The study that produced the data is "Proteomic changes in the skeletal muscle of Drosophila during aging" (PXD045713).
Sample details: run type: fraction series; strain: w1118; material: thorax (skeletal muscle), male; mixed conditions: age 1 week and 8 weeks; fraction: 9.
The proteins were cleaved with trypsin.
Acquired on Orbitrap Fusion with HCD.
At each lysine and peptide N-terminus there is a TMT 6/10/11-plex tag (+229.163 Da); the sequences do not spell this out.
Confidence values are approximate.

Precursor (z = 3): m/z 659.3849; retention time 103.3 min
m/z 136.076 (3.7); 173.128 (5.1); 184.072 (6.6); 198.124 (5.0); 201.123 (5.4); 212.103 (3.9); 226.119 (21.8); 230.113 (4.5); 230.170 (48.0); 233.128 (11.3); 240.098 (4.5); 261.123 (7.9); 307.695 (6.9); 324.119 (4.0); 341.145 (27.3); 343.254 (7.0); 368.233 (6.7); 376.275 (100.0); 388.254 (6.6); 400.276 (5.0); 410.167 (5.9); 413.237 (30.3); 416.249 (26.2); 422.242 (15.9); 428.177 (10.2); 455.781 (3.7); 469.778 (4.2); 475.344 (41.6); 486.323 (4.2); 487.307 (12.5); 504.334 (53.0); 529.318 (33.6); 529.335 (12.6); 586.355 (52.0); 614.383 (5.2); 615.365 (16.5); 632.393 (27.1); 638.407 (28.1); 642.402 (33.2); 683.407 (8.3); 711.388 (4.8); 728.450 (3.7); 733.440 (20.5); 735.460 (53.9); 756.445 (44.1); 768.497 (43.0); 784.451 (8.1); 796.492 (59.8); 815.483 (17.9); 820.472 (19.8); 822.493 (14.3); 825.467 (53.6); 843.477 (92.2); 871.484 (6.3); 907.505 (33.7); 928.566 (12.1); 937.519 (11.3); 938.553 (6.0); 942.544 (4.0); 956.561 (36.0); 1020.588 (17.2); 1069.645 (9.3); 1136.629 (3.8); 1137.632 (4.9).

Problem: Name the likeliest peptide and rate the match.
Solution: LGELNSILSSTQQK [secure, 99%]

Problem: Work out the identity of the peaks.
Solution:
mz,ion
376.275,y1
504.334,y2
632.393,y3
733.440,y4
820.472,y5
907.505,y6
1020.588,y7
343.254,b1
400.276,b2
529.318,b3
642.402,b4
756.445,b5
843.477,b6
956.561,b7
1069.645,b8
486.323,y2-H2O
487.307,y2-NH3
614.383,y3-H2O
615.365,y3-NH3
825.467,b6-H2O
938.553,b7-H2O
728.450,a5
815.483,a6
928.566,a7
173.128,int(SI-CO)
201.123,int(SI)
212.103,int(TQ-H2O)
230.113,int(TQ)
230.170,tag ion

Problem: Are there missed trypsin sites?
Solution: Count: 0.

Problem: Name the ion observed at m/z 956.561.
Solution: The peak at m/z 956.561 is the ion b7, which here means the first 7 residues (LGELNSI), charge 1+.

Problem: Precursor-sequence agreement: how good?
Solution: Theoretical m/z = 659.3858, thus error = -1.4 ppm.